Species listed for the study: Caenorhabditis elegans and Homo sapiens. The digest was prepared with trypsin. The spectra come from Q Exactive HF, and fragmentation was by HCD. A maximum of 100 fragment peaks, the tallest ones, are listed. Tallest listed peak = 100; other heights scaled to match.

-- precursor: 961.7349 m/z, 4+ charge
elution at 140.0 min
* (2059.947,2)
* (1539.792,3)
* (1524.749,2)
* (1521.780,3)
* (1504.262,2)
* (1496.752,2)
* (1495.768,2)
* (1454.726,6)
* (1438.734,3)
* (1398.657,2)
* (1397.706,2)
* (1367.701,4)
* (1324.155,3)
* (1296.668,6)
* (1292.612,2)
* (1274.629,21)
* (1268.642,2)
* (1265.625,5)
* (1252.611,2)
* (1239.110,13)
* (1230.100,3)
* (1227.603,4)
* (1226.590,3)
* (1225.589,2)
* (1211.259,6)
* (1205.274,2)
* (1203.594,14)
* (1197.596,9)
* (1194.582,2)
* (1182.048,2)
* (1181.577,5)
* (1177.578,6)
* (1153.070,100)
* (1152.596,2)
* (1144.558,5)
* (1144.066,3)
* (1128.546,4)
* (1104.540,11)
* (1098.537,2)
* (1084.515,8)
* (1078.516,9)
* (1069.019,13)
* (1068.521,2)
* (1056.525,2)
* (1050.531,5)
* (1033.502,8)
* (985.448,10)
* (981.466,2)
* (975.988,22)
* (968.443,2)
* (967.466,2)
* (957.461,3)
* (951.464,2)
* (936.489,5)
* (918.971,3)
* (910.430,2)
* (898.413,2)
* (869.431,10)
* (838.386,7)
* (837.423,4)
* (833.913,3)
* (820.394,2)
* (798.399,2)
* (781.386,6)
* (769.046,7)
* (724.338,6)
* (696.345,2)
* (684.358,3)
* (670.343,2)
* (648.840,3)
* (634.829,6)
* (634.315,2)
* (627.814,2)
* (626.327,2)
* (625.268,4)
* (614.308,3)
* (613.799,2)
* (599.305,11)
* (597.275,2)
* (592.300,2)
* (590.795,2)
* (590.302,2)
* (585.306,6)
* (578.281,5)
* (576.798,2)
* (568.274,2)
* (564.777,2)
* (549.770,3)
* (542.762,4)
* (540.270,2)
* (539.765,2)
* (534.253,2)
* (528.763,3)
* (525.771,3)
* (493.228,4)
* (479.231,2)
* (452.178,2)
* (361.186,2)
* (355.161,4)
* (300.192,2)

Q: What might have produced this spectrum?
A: VISGSQQHVNFVAATPAADNVAAFRDVPAEFSTAEAR
Confidence in the match: near certain
Also possible: none in contention

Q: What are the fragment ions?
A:
300.192	b3
355.161	internal-PAAD
361.186	internal-VNF
525.771	b10++
539.765	y10++
540.270	y10++ 13C
568.274	internal-PAADNV
590.302	b11-H2O++
590.795	b11-NH3++
599.305	b11++
634.315	y6
648.840	b12++
684.358	b13++
769.046	y22+++
781.386	y7
798.399	y14++
820.394	b8-NH3
833.913	y15++
837.423	b8
869.431	y16++
910.430	y8
918.971	y17++
936.489	b9
967.466	y18-NH3++
975.988	y18++
981.466	y9
1033.502	y19++
1050.531	b10
1069.019	y20++
1078.516	y10
1104.540	y21++
1144.066	y22-H2O++
1144.558	y22-NH3++
1153.070	y22++
1177.578	y11
1194.582	y23-H2O++
1197.596	b11
1203.594	y23++
1211.259	y35+++
1230.100	y24-H2O++
1239.110	y24++
1265.625	y25-H2O++
1274.629	y25++
1292.612	y12
1296.668	b12
1324.155	y26++
1367.701	b13
1397.706	y27++
1438.734	b14
1454.726	y28++
1504.262	y29++
1521.780	b15-H2O
1539.792	b15

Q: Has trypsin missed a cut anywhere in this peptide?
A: The number of missed sites is 1: after R25.

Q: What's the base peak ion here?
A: What appears at m/z 1153.070 is y22++, namely the last 22 residues (PAADNVAAFRDVPAEFSTAEAR), charge 2+.